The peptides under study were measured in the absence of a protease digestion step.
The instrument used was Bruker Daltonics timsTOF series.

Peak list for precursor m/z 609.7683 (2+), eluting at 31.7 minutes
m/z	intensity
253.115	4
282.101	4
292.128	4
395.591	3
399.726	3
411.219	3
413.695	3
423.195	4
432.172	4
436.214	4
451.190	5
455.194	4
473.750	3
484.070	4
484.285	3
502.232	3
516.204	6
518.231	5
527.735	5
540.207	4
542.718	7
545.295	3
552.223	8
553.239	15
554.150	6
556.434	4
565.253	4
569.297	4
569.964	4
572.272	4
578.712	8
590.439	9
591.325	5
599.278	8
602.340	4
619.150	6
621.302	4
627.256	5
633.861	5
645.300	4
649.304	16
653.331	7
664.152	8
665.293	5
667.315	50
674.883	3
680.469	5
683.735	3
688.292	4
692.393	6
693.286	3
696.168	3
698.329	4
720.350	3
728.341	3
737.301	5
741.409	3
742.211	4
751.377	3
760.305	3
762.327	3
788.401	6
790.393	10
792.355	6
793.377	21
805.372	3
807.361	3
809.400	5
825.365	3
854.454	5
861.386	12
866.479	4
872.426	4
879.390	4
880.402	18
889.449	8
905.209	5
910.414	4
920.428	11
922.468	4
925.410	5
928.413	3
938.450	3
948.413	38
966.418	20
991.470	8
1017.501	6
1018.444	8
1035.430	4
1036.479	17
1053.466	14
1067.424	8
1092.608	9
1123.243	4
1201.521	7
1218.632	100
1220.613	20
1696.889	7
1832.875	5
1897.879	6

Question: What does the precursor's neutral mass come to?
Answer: From (m/z − 1.00728) × 2 we get 1217.522 Da.

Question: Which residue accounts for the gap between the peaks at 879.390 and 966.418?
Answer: The distance between the peaks is 87.028, which fits the residue mass of serine (S), 87.032.

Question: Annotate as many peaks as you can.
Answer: y_2 +SF (253.115), y_5 +PDS (552.223), b_4 (423.195), b_6 +PF (667.315), b_8 +PD (879.390), b_9 +S (966.418), b_10 +S (1053.466), b_5-H2O (502.232), b_6-H2O (649.304), b_8-H2O (861.386), b_9-H2O (948.413), b_10-H2O (1035.430), b_10-H2O++ (518.231)

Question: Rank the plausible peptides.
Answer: EVHGPFPDSSF (very high, 99%)

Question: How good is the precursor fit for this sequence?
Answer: Calculated m/z: 609.7749; error: -10.9 ppm.

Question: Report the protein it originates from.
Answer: Zinc finger protein basonuclin-1 (BNC1, Q01954), residues 279 to 289.

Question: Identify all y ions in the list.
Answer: y2 and y5.

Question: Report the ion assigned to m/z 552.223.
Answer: Ion y_5 is the peak at m/z 552.223: the last 5 residues (PDSSF), charge 1+.